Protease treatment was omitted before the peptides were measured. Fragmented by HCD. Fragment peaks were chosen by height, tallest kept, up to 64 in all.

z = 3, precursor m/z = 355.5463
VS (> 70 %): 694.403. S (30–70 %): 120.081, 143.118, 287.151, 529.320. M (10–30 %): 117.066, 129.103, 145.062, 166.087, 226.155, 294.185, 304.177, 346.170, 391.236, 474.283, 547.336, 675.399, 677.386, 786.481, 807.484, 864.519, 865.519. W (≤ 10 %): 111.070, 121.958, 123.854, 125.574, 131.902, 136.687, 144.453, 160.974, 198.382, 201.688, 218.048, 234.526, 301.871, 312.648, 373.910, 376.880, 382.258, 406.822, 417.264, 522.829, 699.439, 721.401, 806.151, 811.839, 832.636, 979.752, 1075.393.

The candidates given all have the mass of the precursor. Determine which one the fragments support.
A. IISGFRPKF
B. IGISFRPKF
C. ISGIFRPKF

ISGIFRPKF, option C. Per candidate, the matched b and y ions number 5 for A, 5 for B and 7 for C.

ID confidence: 0.99
Labelled peaks: 694.40 -> y(5), 120.08 -> imm(F), 547.34 -> y(4), 865.52 -> y(7) iso1, 864.52 -> y(7), 166.09 -> y(1), 391.24 -> y(3), 677.39 -> y(5)-NH3, 474.28 -> int GIFR, 294.19 -> y(2), 807.48 -> y(6), 417.26 -> int IFR, 382.26 -> int RPK